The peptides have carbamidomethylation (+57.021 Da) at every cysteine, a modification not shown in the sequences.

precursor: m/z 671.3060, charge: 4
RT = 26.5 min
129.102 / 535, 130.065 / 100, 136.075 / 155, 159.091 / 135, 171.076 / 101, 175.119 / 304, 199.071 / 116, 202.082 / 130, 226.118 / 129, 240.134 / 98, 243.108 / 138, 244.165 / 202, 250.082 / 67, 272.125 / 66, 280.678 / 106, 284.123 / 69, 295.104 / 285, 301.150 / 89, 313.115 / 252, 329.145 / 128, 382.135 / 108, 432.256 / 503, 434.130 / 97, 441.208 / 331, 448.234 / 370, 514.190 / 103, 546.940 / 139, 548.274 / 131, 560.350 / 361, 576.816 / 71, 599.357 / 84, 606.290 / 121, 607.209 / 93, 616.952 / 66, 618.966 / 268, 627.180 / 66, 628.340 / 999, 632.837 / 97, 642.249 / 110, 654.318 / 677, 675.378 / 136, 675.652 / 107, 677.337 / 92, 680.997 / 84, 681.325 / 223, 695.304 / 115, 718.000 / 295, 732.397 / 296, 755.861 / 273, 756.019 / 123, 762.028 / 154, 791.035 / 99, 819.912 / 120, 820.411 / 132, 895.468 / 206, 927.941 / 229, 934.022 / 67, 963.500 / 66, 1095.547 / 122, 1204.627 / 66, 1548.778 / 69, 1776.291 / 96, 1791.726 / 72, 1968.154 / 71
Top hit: [Gln->pyro-Glu]-QSNSNQWSEKGDKDAEYGDKGTVR 99%
PTMs: cyclisation to pyroglutamate on the N-terminus
Formula: C111H168N34O44
Calculated mass: 2681.1954 Da
Precursor mass error: -0.2 ppm
Explained intensity: 49%
Organism: Homo sapiens
Neutral mass: 2681.195 Da
Order not shown by the fragments: Q1-S2, S4-N5, S8-E9, G11-D14, A15-E16, G21-V23
Assigned peaks:
y1+	175.119
y4+	432.256
y5+	560.350
y5++	280.678
y6+	675.378
y7+	732.397
y8+	895.468
y8++	448.234
y10+	1095.547
y10++	548.274
y14++	755.861
y15++	819.912
y15+++	546.940
y17++	927.941
y17+++	618.966
y18+++	680.997
b2+	199.071
b3+	313.115
b5+	514.190
b6+	642.249
b3-H2O+	295.104
b4-H2O+	382.135
a2+	171.076
internal SN	202.082
internal NQ	243.108
internal KGD	301.150
immonium Y	136.075
immonium W	159.091
y15++ 13C	820.411

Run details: organism=Homo sapiens. Sample details: clinical group: histologically normal; time: fetal; material: ovary; extract: basic reversed-phase peptide fractionation; method: basic reversed-phase fractionation, LTQ Orbitrap Elite; fraction: 09. Proteolysis was carried out with trypsin. Spectra were acquired by HCD fragmentation.